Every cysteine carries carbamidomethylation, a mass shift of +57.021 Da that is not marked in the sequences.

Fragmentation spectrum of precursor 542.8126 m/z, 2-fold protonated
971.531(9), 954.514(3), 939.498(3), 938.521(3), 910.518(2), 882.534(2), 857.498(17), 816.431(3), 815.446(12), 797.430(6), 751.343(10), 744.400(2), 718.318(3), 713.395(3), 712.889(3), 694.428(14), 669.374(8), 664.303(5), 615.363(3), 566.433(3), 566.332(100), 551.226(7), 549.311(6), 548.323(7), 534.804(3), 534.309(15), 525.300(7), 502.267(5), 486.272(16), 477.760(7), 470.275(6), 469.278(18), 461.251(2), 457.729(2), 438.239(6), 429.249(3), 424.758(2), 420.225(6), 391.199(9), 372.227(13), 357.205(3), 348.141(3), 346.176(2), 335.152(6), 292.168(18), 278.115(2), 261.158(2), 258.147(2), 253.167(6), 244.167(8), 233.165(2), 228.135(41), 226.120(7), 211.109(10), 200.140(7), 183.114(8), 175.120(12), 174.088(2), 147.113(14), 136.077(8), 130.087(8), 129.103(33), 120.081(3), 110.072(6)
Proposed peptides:
- LNYKPPPQK (0.99)
PTMs: none | Chemical formula: C51H81N13O13 | Calculated mass: 1083.6077 Da | Matched intensity: 69% | Cleavages seen: 7 of 8 | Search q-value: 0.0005 | Observed mass: 1083.611 Da | Order not shown by the fragments: P7-Q8
Identified fragments: 147.113 -> y1+ +K | 372.227 -> y3+ +PQ | 469.278 -> y4+ +P | 566.332 -> y5+ +P | 694.428 -> y6+ +K | 857.498 -> y7+ +Y | 429.249 -> y7++ | 971.531 -> y8+ +N | 486.272 -> y8++ | 228.135 -> b2+ +LN | 391.199 -> b3+ +Y | 713.395 -> b6+ +KPP | 357.205 -> b6++ | 938.521 -> b8+ +PQ | 129.103 -> y1-H2O+ | 130.087 -> y1-NH3+ | 258.147 -> y2-NH3+ | 549.311 -> y5-NH3+ | 954.514 -> y8-NH3+ | 477.760 -> y8-NH3++ | 211.109 -> b2-NH3+ | 502.267 -> b4-NH3+ | 461.251 -> b8-NH3++ | 200.140 -> a2+ | 910.518 -> a8+ | 226.120 -> PQ internal | 278.115 -> NY internal | 292.168 -> YK internal | 420.225 -> PPPQ internal | 136.077 -> imm. Y

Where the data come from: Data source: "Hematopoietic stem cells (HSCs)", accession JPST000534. Sample from Mus musculus. enzyme=trypsin. MS/MS acquired on Orbitrap Fusion Lumos.